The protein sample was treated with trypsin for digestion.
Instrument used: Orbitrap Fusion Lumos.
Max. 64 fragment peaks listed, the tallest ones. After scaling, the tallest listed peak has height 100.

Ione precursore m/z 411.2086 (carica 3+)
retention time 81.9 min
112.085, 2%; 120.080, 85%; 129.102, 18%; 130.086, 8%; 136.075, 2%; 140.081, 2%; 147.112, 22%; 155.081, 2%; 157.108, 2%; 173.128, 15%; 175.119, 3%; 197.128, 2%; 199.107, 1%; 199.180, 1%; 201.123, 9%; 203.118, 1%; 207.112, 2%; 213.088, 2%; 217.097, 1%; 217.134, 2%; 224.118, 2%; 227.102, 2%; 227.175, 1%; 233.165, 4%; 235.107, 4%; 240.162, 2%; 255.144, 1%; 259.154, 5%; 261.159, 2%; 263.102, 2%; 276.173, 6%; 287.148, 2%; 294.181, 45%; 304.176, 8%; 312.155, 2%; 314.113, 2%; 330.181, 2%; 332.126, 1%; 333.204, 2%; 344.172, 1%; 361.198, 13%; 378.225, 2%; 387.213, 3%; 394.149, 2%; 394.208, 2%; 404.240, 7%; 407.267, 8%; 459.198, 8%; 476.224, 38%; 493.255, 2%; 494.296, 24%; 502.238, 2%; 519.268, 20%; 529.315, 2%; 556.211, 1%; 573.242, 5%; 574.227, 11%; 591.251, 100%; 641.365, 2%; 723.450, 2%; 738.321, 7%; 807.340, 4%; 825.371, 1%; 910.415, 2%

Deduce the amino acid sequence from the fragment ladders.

The precursor is at m/z 411.2086, its charge is 3+, and its neutral mass is 1230.604 Da.

y series read C-terminus first; origin at water plus a proton (19.018):
y1 147.112: +128.094 = K
y2 294.181: +147.069 = F
y3 407.267: +113.086 = L/I
y4 494.296: +87.029 = S
y5 641.365: +147.069 = F
Last y -> MH+ (whole peptide): 590.25 = residues not identified by this step

From the N-terminus, the b series, with one proton (1.007) as its origin:
b2 304.176: +303.169 = a gap that could be F + R
b3 361.198: +57.022 = G
b4 476.224: +115.026 = D
b5 591.251: +115.027 = D
b6 738.321: +147.070 = F

Sequence with mass gaps: <gap 303.169>GDDFSLFK. L is written for L/I.

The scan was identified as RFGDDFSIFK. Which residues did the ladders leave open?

303.169 Da is RF, whose residues add up to 303.170.
Whole peptide: calculated 1230.603 Da, measured 1230.604.

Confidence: confident
Marked peaks: {"147.112": "y1", "294.181": "y2", "407.267": "y3", "494.296": "y4", "641.365": "y5", "304.176": "b2", "361.198": "b3", "476.224": "b4", "591.251": "b5", "738.321": "b6", "129.102": "y1-H2O", "130.086": "y1-NH3", "287.148": "b2-NH3", "344.172": "b3-NH3", "459.198": "b4-NH3", "573.242": "b5-H2O", "574.227": "b5-NH3", "807.340": "b7-H2O", "333.204": "a3", "173.128": "int. SI-CO", "201.123": "int. SI", "207.112": "int. FS-CO", "217.097": "int. FS-H2O", "233.165": "int. IF-CO", "235.107": "int. FS", "261.159": "int. IF", "263.102": "int. DF", "112.085": "immonium R-NH3", "120.080": "immonium F"}